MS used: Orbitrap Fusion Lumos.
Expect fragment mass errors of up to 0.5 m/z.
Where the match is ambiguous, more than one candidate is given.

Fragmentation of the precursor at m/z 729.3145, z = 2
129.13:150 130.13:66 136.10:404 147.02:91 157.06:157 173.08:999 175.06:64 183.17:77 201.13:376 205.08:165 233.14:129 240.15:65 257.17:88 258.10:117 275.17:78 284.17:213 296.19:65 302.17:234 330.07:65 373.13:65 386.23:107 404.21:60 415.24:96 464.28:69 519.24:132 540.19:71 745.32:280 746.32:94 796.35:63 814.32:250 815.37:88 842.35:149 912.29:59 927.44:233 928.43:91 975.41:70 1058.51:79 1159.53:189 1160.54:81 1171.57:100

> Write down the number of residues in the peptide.
12 residues in total.

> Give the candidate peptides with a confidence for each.
TVTMIS[+79.9663]PEDEQK
Certainty: near certain
Lower-ranked matches: none

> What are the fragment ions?
- a2, 173.08
- b2, 201.13
- y6, 745.32
- y7-H3PO4, 814.32
- b3, 302.17
- y8-H3PO4, 927.44
- b3-H2O, 284.17
- y10-H3PO4, 1159.53
- y1-H2O, 129.13
- y4, 519.24
- y2-NH3, 258.10
- y3-H2O, 386.23
- b4-H2O, 415.24
- y6 13C, 746.32
- y8-H3PO4 13C, 928.43
- y1, 147.02
- y2-H2O, 257.17
- y7-H3PO4 13C, 815.37
- y10-H3PO4 13C, 1160.54
- y9-H3PO4, 1058.51
- y2, 275.17
- b2-H2O, 183.17
- y8-H3PO4 2+, 464.28
- y6 2+, 373.13
- y3, 404.21
- y7, 912.29

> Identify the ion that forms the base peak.
At m/z 173.08 the ion is a2, which denotes the first 2 residues (TV), charge 1+, minus CO.

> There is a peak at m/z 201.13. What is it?
Identity of m/z 201.13: b2 - the first 2 residues (TV), charge 1+.